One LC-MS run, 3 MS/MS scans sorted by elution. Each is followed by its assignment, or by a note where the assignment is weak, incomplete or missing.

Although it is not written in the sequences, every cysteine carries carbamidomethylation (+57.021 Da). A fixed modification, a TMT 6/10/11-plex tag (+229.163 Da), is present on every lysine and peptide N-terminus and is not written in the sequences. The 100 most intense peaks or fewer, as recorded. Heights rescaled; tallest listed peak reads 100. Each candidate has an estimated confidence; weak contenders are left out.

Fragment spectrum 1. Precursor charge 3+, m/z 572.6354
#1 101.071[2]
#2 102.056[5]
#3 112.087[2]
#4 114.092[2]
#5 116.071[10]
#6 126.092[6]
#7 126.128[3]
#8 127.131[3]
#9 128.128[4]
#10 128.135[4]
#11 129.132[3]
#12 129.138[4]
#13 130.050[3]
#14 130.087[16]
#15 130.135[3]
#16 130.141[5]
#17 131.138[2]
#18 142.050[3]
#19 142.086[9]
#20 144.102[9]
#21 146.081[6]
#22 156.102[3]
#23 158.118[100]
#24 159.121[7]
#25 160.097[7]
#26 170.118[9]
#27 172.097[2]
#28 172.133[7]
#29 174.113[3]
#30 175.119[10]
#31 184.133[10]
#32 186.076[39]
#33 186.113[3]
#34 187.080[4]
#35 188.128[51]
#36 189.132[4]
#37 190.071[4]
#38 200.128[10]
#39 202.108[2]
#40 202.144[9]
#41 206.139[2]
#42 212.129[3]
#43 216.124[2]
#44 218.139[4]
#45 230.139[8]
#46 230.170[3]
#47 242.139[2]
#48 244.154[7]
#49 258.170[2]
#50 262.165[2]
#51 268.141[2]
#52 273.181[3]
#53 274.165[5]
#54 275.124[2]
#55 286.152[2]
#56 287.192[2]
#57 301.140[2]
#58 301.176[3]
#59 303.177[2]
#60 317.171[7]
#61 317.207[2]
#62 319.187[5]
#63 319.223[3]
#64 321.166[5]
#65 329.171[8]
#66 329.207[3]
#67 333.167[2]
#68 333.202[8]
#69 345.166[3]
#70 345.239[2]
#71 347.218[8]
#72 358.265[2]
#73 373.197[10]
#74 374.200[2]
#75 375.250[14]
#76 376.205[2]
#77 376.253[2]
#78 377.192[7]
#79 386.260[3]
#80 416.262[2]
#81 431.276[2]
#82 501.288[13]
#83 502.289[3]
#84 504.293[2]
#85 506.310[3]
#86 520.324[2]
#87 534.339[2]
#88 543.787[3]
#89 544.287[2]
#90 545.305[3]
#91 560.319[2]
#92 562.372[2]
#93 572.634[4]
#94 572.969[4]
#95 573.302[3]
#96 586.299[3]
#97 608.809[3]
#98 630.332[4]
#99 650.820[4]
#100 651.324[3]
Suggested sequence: GVDEQRQEEIQR
Estimated confidence: 0.90
Calculated mass: 1714.8801 Da; Precursor error: +2.5 ppm; Protein match: Cardiac-enriched FHL2-interacting protein (CEFIP, D3Z1D3); Residues: 788-799
Fragment assignments: 101.071: imm Q, 102.056: imm E, 112.087: imm R-NH3, 126.128: reporter, 127.131: reporter, 128.128: reporter, 128.135: reporter, 129.132: reporter, 129.138: reporter, 130.135: reporter, 130.141: reporter, 131.138: reporter, 175.119: y1, 230.170: tag ion, 286.152: y2-NH3, 287.192: b1, 303.177: y2, 358.265: a2, 386.260: b2, 416.262: y3, 501.288: b3, 502.289: b3 iso1, 543.787: y8++, 544.287: y8++ iso1, 545.305: y4, 572.634: precursor+++, 572.969: precursor+++ iso1, 573.302: precursor+++ iso2, 586.299: b8++, 630.332: b4, 650.820: b9++, 651.324: b9++ iso1

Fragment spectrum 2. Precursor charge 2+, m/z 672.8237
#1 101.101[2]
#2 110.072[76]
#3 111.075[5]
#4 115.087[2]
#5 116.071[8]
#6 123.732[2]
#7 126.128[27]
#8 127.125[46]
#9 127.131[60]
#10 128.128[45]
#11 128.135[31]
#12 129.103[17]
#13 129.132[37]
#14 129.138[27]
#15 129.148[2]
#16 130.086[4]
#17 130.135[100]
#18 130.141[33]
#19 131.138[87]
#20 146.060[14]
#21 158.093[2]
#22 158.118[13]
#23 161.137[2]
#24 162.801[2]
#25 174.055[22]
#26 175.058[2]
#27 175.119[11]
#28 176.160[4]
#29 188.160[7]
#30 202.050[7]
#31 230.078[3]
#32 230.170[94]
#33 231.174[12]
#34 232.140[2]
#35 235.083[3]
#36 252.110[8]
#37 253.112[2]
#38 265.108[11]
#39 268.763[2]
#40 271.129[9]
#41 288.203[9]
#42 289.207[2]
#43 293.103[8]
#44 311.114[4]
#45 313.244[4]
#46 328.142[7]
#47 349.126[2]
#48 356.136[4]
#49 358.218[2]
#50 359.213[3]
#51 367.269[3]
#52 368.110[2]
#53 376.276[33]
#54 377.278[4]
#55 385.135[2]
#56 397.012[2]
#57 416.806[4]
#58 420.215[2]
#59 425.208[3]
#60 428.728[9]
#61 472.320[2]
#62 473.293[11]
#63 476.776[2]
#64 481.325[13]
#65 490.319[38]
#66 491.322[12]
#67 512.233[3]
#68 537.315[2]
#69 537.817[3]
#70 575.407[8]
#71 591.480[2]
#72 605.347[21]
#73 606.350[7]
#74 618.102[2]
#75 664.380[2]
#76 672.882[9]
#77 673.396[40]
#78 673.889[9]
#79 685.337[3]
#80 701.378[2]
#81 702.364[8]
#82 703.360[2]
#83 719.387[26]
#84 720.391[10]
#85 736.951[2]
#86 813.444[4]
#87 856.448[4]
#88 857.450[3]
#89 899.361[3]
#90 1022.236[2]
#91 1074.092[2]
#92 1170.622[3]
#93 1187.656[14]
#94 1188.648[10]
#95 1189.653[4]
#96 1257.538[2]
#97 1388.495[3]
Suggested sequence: no confident match

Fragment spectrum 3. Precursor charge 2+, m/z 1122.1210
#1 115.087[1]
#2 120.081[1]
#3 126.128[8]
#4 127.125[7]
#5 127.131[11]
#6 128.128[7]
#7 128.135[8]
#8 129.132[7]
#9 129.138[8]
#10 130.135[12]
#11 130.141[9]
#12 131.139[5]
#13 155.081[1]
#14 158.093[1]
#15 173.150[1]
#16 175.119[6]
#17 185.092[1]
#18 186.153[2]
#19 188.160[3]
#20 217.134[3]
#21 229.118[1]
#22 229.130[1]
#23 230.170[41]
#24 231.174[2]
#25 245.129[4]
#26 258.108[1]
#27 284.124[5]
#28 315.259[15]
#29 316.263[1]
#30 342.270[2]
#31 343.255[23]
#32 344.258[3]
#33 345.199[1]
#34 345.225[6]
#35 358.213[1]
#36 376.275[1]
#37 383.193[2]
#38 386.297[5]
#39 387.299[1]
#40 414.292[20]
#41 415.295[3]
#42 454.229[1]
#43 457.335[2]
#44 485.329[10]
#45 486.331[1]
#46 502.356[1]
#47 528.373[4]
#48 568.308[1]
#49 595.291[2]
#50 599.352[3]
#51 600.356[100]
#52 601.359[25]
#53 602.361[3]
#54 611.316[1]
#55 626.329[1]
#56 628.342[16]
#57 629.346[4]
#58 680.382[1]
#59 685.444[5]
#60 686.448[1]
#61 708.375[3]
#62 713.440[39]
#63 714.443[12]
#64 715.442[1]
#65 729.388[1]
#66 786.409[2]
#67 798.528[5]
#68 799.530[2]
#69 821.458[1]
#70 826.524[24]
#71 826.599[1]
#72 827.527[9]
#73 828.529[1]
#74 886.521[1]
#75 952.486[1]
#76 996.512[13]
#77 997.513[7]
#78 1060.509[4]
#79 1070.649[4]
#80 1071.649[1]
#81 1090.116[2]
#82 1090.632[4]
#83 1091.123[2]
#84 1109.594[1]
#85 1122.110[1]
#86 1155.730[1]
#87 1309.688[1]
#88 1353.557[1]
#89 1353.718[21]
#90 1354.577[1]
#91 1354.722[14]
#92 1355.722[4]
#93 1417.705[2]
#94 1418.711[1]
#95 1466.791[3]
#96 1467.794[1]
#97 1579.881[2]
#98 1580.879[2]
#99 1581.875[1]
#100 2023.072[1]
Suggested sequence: LAADLLPFIPSM[Oxidation]TPGEVAR
Estimated confidence: 0.99
Calculated mass: 2242.2234 Da; Precursor error: +1.8 ppm; Protein match: FAST kinase domain-containing protein 4 (Tbrg4, Q91YM4); Residues: 314-332
Fragment assignments: 120.081: imm F, 126.128: reporter, 127.125: reporter, 127.131: reporter, 128.128: reporter, 128.135: reporter, 129.132: reporter, 129.138: reporter, 130.135: reporter, 130.141: reporter, 131.139: reporter, 155.081: PG internal, 158.093: y1-NH3, 175.119: y1, 185.092: PS internal, 217.134: PF-CO internal, 229.118: DL internal, 229.130: y2-NH3, 230.170: tag ion, 231.174: tag ion iso1, 245.129: PF internal, 258.108: AAD internal, 284.124: PGE internal, 315.259: a1, 316.263: a1 iso1, 343.255: b1, 344.258: b1 iso1, 345.225: y3, 358.213: LPF internal, 383.193: PGEV internal, 386.297: a2, 387.299: a2 iso1, 414.292: b2, 415.295: b2 iso1, 454.229: PGEVA internal, 457.335: a3, 485.329: b3, 486.331: b3 iso1, 600.356: b4, 601.359: b4 iso1, 602.361: b4 iso2, 611.316: y6-NH3, 628.342: y6, 629.346: y6 iso1, 685.444: a5, 686.448: a5 iso1, 713.440: b5, 714.443: b5 iso1, 715.442: b5 iso2, 729.388: y7, 798.528: a6, 799.530: a6 iso1, 826.524: b6, 827.527: b6 iso1, 828.529: b6 iso2, 996.512: y10-CH4SO, 997.513: y10-CH4SO iso1, 1060.509: y10, 1070.649: b8, 1071.649: b8 iso1, 1090.116: precursor-CH4SO++, 1109.594: y11-CH4SO, 1353.718: y13-CH4SO, 1354.722: y13-CH4SO iso1, 1355.722: y13-CH4SO iso2, 1417.705: y13, 1418.711: y13 iso1, 1579.881: y15-CH4SO, 1580.879: y15-CH4SO iso1, 1581.875: y15-CH4SO iso2

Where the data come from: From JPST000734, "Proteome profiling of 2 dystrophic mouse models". Species of origin: Mus musculus. Sample details: strain: C57BL/6 background; material: tibialis anterior muscle; health: mixed: healthy and Duchenne muscular dystrophy models; time: 80 weeks of age; multiplexed genotypes: wild type, mdx, mdx52 (3 mice each); fraction: IEF fraction 36. Proteolysis was carried out with trypsin. For these measurements the instrument was Q Exactive and fragmentation was done by HCD.